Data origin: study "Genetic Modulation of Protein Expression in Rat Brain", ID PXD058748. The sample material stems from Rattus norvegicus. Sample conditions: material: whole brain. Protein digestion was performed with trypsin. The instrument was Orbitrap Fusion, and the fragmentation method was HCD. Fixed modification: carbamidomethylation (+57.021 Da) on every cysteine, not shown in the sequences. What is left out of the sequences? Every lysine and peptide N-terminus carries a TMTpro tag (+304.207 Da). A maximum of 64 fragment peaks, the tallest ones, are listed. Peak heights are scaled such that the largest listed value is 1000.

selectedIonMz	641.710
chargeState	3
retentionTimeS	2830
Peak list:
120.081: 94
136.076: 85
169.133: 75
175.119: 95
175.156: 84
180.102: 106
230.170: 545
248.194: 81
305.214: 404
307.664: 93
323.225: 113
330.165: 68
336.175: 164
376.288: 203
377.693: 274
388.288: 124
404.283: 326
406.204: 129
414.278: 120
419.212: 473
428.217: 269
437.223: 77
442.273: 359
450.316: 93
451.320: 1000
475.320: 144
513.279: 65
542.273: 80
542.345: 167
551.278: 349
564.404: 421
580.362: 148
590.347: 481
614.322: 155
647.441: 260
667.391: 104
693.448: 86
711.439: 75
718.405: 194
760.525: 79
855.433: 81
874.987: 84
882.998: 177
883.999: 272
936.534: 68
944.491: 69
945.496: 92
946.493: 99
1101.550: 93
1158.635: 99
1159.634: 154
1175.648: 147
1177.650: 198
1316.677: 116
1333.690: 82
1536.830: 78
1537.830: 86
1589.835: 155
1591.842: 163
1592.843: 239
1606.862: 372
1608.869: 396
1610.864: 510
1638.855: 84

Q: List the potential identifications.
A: VADQLRDQLEK
Confidence: near certain

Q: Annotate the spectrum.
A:
- y(1), 451.320
- y(2), 580.362
- y(3), 693.448
- y(5), 936.534
- y(8)++, 667.391
- b(1), 404.283
- b(2), 475.320
- b(3), 590.347
- b(4), 718.405
- a(1), 376.288
- int ADQL, 428.217
- int DQLR, 513.279
- intact tag, 305.214

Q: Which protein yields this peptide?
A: Myosin heavy chain 14 (Myh14, A0A8I6A9A3), residues 1926 to 1936.